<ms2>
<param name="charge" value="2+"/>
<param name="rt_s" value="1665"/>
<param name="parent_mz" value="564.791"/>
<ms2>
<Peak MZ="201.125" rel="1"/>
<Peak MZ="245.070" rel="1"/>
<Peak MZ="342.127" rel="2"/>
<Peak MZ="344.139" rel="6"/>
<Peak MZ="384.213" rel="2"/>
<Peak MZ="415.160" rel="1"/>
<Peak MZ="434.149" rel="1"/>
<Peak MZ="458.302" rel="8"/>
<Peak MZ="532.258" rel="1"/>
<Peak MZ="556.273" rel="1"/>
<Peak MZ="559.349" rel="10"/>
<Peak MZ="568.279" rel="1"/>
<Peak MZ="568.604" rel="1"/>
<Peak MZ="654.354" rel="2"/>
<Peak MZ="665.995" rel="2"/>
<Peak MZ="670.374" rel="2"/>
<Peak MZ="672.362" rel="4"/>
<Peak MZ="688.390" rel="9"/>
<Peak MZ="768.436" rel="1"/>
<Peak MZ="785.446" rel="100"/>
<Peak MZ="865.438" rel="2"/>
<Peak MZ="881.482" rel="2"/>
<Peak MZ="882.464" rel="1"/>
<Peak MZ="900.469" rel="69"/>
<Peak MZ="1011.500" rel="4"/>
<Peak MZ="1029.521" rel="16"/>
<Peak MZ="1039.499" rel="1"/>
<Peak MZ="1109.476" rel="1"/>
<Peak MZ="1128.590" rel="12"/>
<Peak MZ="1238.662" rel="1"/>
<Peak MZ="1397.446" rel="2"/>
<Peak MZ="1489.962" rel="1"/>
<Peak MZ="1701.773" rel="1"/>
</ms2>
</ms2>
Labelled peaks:
  458.302 y4
  559.349 y5 +T
  688.390 y6 +E
  785.446 y7 +P
  900.469 y8 +D
  1029.521 y9 +E
  344.139 b3 +VED
  670.374 y6-H2O
  384.213 y7-H2O^2+
  882.464 y8-H2O
  1011.500 y9-H2O
  556.273 precursor-NH3^2+
  1128.590 precursor
  245.070 int(ED)
  342.127 int(EDP)
  654.354 int(PETGLR)
Call: VEDPETGLRL (prob. 99%)
PTMs: none | Molecular formula: C48H81N13O18 | Explained intensity: 90% | Organism: Homo sapiens | Neutral mass: 1127.567 Da | Stretches of unproven order: G7-L10

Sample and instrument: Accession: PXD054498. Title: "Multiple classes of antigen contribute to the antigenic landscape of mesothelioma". Organism(s): Homo sapiens. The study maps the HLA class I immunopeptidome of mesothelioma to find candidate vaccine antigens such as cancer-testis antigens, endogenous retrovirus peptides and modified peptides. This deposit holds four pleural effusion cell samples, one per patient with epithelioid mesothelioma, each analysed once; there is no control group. Conditions of this sample: material: pleural effusion cells; clinical group: epithelioid malignant pleural mesothelioma; extract: HLA class I peptides (W6/32 immunoprecipitation). Protease digestion: not performed. Instrument: Bruker Daltonics timsTOF series.